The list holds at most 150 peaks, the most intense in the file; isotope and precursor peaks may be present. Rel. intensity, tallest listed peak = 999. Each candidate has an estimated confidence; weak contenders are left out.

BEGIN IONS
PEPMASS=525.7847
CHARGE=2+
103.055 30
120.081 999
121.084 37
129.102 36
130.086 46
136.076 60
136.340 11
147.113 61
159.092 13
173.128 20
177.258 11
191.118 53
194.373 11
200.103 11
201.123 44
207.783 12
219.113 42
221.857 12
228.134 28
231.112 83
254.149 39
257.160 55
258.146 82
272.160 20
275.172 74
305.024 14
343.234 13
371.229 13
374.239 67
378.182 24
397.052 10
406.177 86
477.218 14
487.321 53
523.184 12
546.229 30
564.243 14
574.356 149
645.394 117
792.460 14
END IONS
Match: (-17.03)-QFFASLVQK - 99%
Modified residues: cyclisation to pyroglutamate on the N-terminus; Molecular formula: C51H75N11O13; Theoretical neutral mass: 1049.5546 Da; Precursor error: +0.3 ppm; Share of listed intensity explained: 91%; Bond coverage: 7 of 8; Taxon: Bacillus subtilis; Observed mass: 1049.555 Da; Order not fixed by the main ion series: Q1-F2
Ion assignments: 120.081 = Imm-F; 121.084 = Imm-F iso1; 129.102 = y1-H2O; 130.086 = y1-NH3; 147.113 = y1; 173.128 = SL-CO internal; 191.118 = FA-CO internal; 201.123 = SL internal; 219.113 = FA internal; 228.134 = VQ internal; 231.112 = a2; 254.149 = ASL-H2O internal; 257.160 = y2-H2O; 258.146 = y2-NH3; 272.160 = ASL internal; 275.172 = y2; 371.229 = ASLV internal; 374.239 = y3; 378.182 = a3; 406.177 = b3; 477.218 = b4; 487.321 = y4; 546.229 = b5-H2O; 564.243 = b5; 574.356 = y5; 645.394 = y6; 792.460 = y7

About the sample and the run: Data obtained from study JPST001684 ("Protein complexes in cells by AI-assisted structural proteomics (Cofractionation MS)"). The specimen is from Bacillus subtilis subsp. subtilis str. 168. Sample details: strain: 168. Enzyme used for proteolysis: trypsin. The experiment used Q Exactive as its mass spectrometer.